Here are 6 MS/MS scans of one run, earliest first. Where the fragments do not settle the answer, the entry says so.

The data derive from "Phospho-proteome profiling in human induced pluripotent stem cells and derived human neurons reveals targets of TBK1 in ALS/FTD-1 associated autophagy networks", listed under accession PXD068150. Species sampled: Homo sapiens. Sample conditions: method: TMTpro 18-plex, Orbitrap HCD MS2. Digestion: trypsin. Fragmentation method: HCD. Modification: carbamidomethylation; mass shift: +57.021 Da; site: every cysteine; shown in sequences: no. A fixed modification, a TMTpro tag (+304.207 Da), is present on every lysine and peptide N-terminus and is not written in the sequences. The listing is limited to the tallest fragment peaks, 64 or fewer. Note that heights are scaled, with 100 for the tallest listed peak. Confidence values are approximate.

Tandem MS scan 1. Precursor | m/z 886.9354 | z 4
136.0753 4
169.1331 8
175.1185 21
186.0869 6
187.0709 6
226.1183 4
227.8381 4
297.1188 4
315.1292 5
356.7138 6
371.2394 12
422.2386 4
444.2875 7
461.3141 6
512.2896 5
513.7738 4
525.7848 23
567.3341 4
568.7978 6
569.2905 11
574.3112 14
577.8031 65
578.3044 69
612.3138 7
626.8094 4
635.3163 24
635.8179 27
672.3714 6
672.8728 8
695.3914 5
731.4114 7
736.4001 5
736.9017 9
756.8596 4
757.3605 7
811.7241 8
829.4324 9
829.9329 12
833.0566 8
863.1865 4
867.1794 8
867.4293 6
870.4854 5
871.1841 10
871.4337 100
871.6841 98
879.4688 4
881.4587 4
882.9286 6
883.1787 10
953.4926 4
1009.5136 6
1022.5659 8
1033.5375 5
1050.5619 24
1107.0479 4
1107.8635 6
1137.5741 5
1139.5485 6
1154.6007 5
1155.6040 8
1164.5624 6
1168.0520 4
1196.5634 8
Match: RPQYSNPPVQGEVM(+15.99)EGADN(+0.98)QGAGEQGRPVR, probability 90%
Modifications: oxidation on M14 and deamidation on N19
Monoisotopic mass: 3543.7085 Da
What each peak is: 175.1185 y(1); 371.2394 y(3); 356.7138 y(6)²⁺; 513.7738 y(10)²⁺; 1154.6007 y(11); 577.8031 y(11)²⁺; 635.3163 y(12)²⁺; 756.8596 y(15)²⁺; 461.3141 b(1); 1050.5619 b(6); 525.7848 b(6)²⁺; 574.3112 b(7)²⁺; 672.3714 b(9)²⁺; 736.4001 b(10)²⁺; 829.4324 b(12)²⁺; 567.3341 y(5)-NH3; 695.3914 y(6)-NH3; 881.4587 y(8)-NH3; 1009.5136 y(10)-NH3; 1137.5741 y(11)-NH3; 568.7978 y(11)-H2O²⁺; 569.2905 y(11)-NH3²⁺; 626.8094 y(12)-NH3²⁺; 1033.5375 b(6)-NH3; 1022.5659 a(6); 186.0869 internal-GAG; 297.1188 internal-QGE-H2O; 315.1292 internal-QGE; 422.2386 internal-PPVQ; 136.0753 imm(Y); 578.3044 y(11)²⁺ M+1; 635.8179 y(12)²⁺ M+1; 672.8728 b(9)²⁺ M+1; 757.3605 y(15)²⁺ M+1; 829.9329 b(12)²⁺ M+1

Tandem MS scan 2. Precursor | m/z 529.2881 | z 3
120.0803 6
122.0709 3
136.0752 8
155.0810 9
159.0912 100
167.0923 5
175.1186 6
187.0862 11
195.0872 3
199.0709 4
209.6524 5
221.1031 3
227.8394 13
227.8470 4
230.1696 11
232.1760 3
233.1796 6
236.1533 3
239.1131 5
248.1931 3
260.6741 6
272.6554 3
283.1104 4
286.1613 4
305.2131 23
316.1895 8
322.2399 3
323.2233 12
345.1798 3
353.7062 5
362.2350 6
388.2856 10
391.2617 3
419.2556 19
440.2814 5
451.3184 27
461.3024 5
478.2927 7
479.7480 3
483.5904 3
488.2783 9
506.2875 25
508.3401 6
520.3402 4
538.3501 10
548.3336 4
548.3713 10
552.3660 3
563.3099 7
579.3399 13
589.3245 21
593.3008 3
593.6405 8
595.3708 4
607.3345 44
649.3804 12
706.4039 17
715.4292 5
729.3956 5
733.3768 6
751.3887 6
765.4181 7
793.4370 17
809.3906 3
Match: NSTWSGE(-18.01)SK, probability 50% or NSTWSGES(-18.01)K, probability 35%
What each peak is, assuming the first: 451.3184 y(1); 538.3501 y(2); 649.3804 y(3); 706.4039 y(4); 353.7062 y(4)²⁺; 793.4370 y(5); 419.2556 b(1); 506.2875 b(2); 607.3345 b(3); 520.3402 y(2)-H2O; 260.6741 y(2)-H2O²⁺; 316.1895 y(3)-H2O²⁺; 488.2783 b(2)-H2O; 589.3245 b(3)-H2O; 391.2617 a(1); 478.2927 a(2); 579.3399 a(3); 199.0709 internal-E(-18.01)S; 159.0912 imm(W); 305.2131 tag ion

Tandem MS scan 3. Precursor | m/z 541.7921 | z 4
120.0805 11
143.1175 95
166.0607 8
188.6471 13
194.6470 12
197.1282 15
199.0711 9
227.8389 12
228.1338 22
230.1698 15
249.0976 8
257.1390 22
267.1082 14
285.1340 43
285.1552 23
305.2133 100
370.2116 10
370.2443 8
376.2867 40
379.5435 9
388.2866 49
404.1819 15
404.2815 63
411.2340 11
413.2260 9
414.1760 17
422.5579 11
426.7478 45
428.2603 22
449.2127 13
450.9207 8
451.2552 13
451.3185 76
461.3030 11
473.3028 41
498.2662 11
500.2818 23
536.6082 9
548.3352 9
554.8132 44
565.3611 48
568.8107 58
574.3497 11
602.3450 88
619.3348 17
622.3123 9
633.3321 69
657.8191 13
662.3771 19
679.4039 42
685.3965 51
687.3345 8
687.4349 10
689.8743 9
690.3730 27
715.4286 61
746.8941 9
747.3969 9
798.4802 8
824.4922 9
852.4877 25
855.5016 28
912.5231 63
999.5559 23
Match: VCEIH(+15.99)FHEINNK, probability 20% or VCEIHFH(+15.99)EINNK, probability 20%
What each peak is, assuming the first: 451.3185 y(1); 565.3611 y(2); 679.4039 y(3); 404.2815 b(1); 622.3123 b(7)²⁺; 548.3352 y(2)-NH3; 662.3771 y(3)-NH3; 376.2867 a(1); 120.0805 imm(F); 305.2133 tag ion

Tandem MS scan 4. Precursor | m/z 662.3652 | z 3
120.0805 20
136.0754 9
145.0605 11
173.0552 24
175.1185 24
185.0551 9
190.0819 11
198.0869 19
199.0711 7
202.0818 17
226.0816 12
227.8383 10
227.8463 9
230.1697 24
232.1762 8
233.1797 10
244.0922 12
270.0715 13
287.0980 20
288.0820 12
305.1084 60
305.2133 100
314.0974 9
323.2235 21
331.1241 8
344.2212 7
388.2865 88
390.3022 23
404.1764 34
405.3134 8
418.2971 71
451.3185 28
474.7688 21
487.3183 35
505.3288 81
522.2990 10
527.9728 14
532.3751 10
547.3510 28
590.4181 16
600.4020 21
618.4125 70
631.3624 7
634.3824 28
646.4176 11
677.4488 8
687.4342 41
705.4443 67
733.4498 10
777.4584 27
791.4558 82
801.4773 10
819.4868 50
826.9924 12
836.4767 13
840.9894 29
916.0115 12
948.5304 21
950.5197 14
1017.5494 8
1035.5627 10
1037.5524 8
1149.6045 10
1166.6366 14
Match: ISLSNESNKVN(+0.98)GN, probability 60% or ISLSNESNKVNGN(+0.98), probability 40%
What each peak is, assuming the first: 190.0819 y(2); 305.1084 y(3); 404.1764 y(4); 836.4767 y(5); 950.5197 y(6); 1037.5524 y(7); 418.2971 b(1); 505.3288 b(2); 618.4125 b(3); 705.4443 b(4); 819.4868 b(5); 948.5304 b(6); 1035.5627 b(7); 1149.6045 b(8); 791.4558 b(9)²⁺; 840.9894 b(10)²⁺; 173.0552 y(2)-NH3; 287.0980 y(3)-H2O; 288.0820 y(3)-NH3; 487.3183 b(2)-H2O; 600.4020 b(3)-H2O; 687.4342 b(4)-H2O; 801.4773 b(5)-H2O; 1017.5494 b(7)-H2O; 390.3022 a(1); 590.4181 a(3); 677.4488 a(4); 202.0818 internal-SN; 226.0816 internal-NE-H2O; 244.0922 internal-NE; 331.1241 internal-SNE; 532.3751 internal-KV; 547.3510 internal-NK; 634.3824 internal-SNK; 646.4176 internal-NKV; 733.4498 internal-SNKV; 305.2133 tag ion

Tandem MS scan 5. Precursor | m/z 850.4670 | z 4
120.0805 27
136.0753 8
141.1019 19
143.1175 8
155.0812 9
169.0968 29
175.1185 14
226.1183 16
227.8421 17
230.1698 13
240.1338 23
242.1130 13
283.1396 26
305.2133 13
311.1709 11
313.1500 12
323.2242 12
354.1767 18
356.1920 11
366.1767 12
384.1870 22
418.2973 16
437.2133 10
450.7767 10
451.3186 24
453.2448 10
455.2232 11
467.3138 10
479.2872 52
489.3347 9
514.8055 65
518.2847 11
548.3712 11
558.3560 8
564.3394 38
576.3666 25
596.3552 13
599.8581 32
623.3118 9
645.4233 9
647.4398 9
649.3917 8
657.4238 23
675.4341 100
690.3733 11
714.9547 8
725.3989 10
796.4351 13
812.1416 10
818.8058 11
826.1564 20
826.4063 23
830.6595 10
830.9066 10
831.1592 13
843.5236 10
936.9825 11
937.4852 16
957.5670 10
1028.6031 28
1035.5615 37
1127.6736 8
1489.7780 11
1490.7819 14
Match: no confident match

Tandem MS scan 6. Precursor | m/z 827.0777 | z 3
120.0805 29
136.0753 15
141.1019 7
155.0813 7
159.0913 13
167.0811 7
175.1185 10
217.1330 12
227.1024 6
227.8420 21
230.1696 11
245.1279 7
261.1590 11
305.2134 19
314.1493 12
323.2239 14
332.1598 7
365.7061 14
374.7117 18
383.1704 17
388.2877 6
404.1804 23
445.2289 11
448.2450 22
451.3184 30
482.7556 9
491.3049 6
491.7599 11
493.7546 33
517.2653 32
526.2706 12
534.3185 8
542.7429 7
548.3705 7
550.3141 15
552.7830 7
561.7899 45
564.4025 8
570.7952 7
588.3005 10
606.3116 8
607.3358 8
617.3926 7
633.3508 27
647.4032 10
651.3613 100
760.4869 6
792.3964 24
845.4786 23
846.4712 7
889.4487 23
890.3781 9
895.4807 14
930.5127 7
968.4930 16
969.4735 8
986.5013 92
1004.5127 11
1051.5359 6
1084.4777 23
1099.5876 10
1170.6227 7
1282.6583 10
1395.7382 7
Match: SGTTPFSSAAALPPGSYAS(+79.97)LGR, probability 45% or SGTTPFSSAAALPPGS(+79.97)YASLGR, probability 40%
What each peak is, assuming the first: 175.1185 y(1); 890.3781 y(8); 1084.4777 y(10); 542.7429 y(10)²⁺; 550.3141 b(3); 651.3613 b(4); 895.4807 b(6); 1282.6583 b(11); 1395.7382 b(12); 792.3964 y(8)-H3PO4; 889.4487 y(9)-H3PO4; 445.2289 y(9)-H3PO4²⁺; 986.5013 y(10)-H3PO4; 493.7546 y(10)-H3PO4²⁺; 1099.5876 y(11)-H3PO4; 1170.6227 y(12)-H3PO4; 633.3508 b(4)-H2O; 1051.5359 b(8)-H2O; 155.0813 internal-PG; 217.1330 internal-PF-CO; 245.1279 internal-PF; 314.1493 internal-PFS-H2O; 332.1598 internal-PFS; 120.0805 imm(F); 136.0753 imm(Y); 305.2134 tag ion